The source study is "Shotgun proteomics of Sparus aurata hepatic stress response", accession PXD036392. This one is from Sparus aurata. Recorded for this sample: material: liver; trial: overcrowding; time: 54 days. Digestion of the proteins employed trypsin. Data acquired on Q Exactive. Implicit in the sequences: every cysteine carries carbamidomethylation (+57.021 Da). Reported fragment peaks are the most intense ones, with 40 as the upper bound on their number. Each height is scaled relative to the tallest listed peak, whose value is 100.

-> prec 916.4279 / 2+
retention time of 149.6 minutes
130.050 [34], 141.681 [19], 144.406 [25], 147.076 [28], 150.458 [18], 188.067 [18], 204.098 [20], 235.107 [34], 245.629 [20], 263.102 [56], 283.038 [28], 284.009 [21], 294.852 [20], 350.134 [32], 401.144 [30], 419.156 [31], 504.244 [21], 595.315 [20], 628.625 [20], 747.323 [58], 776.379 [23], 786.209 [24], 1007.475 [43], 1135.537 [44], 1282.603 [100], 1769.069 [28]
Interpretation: DFSSIFQFLREEEGQ
Conf.: 99%
Chemical formula: C82H118N20O28 | Monoisotopic mass: 1830.8424 Da | Error: -0.7 ppm | Backbone bonds with an ion: 8 of 14 | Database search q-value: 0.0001 | Organism: Sparus aurata | Precursor neutral mass: 1830.841 Da
Fragment ions:
* 147.076 = y1
* 204.098 = y2
* 747.323 = y6
* 1007.475 = y8
* 504.244 = y8^2
* 1135.537 = y9
* 1282.603 = y10
* 263.102 = b2
* 350.134 = b3
* 130.050 = y1-NH3
* 776.379 = y13-H2O^2
* 419.156 = b4-H2O
* 235.107 = a2